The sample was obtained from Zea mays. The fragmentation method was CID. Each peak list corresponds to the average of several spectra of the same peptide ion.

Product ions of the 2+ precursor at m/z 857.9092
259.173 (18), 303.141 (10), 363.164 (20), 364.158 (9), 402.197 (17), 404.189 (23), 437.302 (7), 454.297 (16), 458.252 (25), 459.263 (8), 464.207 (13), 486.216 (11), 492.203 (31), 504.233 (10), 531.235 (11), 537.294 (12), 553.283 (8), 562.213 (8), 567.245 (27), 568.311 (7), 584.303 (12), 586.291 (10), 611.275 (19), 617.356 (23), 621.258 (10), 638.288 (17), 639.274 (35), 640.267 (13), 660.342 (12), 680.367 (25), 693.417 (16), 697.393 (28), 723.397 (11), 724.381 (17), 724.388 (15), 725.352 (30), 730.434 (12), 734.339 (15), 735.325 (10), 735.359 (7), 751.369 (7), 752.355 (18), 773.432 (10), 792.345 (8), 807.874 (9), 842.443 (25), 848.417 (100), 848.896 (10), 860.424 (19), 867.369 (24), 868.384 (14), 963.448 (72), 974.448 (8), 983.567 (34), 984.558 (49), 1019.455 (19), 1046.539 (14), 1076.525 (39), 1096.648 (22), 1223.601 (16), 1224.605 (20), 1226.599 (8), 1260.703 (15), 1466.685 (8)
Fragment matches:
y7: 848.417
y8: 963.448
y9: 1076.525
b5: 639.274
b4: 492.203
y4: 567.245
b7: 867.369
y3: 404.189
b3: 363.164
y10 iso1: 1224.605
a5: 611.275
b6: 752.355
y5: 638.288
y10: 1223.601
b6-H2O: 734.339
b7 iso1: 868.384
a4: 464.207
b5 iso1: 640.267
b6-NH3: 735.325
b5-H2O: 621.258
y2: 303.141
internal-NEFL: 504.233
precursor-H2O++: 848.896
y12: 1466.685
y6: 751.369
Rank 1: TFNEFLDPLAYTHF
Confidence in the match: 99%
Mods: none
Molecular formula: C83H111N17O23
Calculated monoisotopic mass: 1713.8039 Da
Share of listed intensity explained: 49%